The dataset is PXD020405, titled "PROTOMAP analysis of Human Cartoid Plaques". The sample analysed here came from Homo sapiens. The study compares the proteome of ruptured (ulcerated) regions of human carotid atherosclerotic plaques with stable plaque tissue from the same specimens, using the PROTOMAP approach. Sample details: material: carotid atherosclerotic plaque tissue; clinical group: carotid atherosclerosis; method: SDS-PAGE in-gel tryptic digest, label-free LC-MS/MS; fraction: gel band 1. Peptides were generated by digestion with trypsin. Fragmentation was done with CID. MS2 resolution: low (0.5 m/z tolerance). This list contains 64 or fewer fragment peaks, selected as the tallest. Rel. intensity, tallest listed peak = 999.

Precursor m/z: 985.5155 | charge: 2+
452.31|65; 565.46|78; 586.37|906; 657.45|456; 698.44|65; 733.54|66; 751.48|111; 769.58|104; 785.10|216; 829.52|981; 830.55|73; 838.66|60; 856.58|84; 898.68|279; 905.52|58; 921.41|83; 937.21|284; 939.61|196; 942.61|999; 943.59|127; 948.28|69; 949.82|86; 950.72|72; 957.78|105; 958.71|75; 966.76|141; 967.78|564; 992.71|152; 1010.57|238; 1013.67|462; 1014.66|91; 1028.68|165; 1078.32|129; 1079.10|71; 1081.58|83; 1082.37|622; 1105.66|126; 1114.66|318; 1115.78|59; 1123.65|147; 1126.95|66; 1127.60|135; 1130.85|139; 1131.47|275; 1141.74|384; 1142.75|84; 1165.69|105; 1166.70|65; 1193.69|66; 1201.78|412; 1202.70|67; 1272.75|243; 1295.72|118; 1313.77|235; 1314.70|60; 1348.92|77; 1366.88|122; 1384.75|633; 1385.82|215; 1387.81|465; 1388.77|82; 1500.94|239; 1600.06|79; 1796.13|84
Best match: SSPVVIDASTAID(cam)APSNLR
Match confidence: 90%
Explained intensity: 71%
Bonds covered: 12 of 18
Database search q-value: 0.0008
From protein: Fibronectin (FN1, P02751)
Protein positions: 1983-2001
Organism: Homo sapiens
Measured neutral mass: 1969.016 Da
Labelled peaks: 942.61 = y8; 829.52 = y7; 586.37 = y5; 1384.75 = b14; 1387.81 = y13; 1013.67 = y9; 657.45 = y6; 1201.78 = y11; 1141.74 = b12; 1114.66 = y10; 898.68 = y17++; 1272.75 = y12; 1500.94 = y14; 1010.57 = b11-H2O; 1313.77 = b13; 1385.82 = b14 isotope; 939.61 = b10-H2O; 1028.68 = b11; 1123.65 = b12-H2O; 943.59 = y8 isotope; 1366.88 = b14-H2O; 1295.72 = b13-H2O; 751.48 = b8-H2O; 769.58 = b8; 1014.66 = y9 isotope; 856.58 = b9; 1142.75 = b12 isotope; 1796.13 = y17; 1388.77 = y13 isotope; 1600.06 = y15; 565.46 = b6-H2O; 830.55 = y7 isotope; 1202.70 = y11 isotope; 452.31 = b5-H2O; 698.44 = b7; 1314.70 = b13 isotope; 838.66 = b9-H2O; 1115.78 = y10 isotope